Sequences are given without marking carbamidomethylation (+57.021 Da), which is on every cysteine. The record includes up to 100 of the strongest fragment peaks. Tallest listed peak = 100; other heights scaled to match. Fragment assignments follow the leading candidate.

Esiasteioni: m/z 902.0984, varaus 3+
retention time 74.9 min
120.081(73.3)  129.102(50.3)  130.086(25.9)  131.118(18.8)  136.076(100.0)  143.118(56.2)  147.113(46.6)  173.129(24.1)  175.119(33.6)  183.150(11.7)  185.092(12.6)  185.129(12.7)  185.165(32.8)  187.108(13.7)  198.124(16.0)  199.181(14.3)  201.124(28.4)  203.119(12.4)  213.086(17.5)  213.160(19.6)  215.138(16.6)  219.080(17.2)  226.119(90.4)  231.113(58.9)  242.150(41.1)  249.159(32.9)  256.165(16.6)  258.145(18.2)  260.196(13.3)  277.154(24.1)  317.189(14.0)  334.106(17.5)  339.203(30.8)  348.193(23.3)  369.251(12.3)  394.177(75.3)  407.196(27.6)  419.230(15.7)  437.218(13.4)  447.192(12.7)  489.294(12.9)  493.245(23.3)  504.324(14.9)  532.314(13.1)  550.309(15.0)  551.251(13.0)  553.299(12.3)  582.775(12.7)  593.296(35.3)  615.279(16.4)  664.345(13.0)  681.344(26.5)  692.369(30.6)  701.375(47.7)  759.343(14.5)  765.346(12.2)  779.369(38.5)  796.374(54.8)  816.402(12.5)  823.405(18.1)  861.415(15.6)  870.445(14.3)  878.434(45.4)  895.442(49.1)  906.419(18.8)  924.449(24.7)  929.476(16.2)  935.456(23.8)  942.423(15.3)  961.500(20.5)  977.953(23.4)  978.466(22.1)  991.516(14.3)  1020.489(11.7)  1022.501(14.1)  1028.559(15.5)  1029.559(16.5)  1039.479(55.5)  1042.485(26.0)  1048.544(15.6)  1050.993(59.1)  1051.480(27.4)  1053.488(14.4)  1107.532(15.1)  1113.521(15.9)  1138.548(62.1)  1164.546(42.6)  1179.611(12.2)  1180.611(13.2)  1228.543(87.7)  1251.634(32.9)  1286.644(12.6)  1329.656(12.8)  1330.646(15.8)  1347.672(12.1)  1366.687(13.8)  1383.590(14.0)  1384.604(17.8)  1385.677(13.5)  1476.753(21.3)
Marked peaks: 147.11: y_1, 407.20: y_3, 593.30: y_5, 692.37: y_6, 823.41: y_7, 924.45: y_8, 1039.48: y_9, 1138.55: y_10, 1251.63: y_11, 1476.75: y_13, 437.22: b_3, 550.31: b_4, 681.34: b_5, 796.37: b_6, 895.44: b_7, 1042.49: b_8, 1113.52: b_9, 1228.54: b_10, 129.10: y_1-H2O, 130.09: y_1-NH3, 258.15: y_2-H2O, 1164.55: b_10-CH4SO, 334.11: internal M[+15.9949]AD, 339.20: internal PQL, 447.19: internal VDTM, 553.30: internal PQLVD, 136.08: imm(Y)
Leading candidate: MYK[+14.0157]LMDVM[+15.9949]ADPQLVDTMVSVMEK (confidence 85%)
Modified residues: methylation on K3 and oxidation on M8
Formula: C116H194N26O37S5
Precursor error: +1.2 ppm
Backbone bonds with an ion: 17 of 22
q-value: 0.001
Order not fixed by the main ion series: M1-K3, P11-Q12, S19-V20, M21-E22

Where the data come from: Recorded for this sample: organism: Metallosphaera javensis and Candidatus Micrarchaeota ARM-1; material: whole cells; treatment: co-culture with symbiont ARM-1. For digestion, trypsin was used. Acquired on Orbitrap Exploris 480 with HCD.